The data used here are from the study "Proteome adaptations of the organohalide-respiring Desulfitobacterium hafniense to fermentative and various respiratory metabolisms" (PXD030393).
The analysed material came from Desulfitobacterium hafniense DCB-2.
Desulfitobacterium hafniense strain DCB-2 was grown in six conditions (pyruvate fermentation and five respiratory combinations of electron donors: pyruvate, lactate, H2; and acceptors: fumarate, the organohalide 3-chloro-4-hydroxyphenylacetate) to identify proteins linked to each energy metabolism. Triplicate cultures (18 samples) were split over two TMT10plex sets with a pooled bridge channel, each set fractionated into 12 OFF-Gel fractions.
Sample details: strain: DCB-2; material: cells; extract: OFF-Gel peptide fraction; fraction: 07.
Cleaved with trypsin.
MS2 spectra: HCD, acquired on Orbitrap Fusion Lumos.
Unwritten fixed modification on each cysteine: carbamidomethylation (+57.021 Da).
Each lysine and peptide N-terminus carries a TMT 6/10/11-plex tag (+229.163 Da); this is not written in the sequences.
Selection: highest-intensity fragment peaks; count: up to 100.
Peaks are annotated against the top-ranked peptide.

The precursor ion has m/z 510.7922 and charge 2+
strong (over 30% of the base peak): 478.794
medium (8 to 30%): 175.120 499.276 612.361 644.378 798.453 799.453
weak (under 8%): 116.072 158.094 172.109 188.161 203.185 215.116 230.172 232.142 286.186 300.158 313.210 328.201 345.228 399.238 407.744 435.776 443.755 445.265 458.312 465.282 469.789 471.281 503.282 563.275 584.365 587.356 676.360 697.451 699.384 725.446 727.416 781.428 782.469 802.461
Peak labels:
m/z 175.120: y1 +R
m/z 232.142: y2 +G
m/z 345.228: y3 +I
m/z 458.312: y4 +L
m/z 587.356: y5 +E
m/z 644.378: y6 +G
m/z 563.275: b3 +M[Oxidation]GE
m/z 676.360: b4 +L
m/z 158.094: y1-NH3
m/z 215.116: y2-NH3
m/z 328.201: y3-NH3
m/z 499.276: b3-CH4SO
m/z 612.361: b4-CH4SO
m/z 725.446: b5-CH4SO
m/z 782.469: b6-CH4SO
m/z 478.794: prec-CH4SO^2
m/z 230.172: intact tag
Candidate: M[Oxidation]GELIGR
Estimated confidence: low
Other possibilities: M[Oxidation]GEILGR (low)
I/L variants: identical fragment masses.
Neutral mass: 1019.570 Da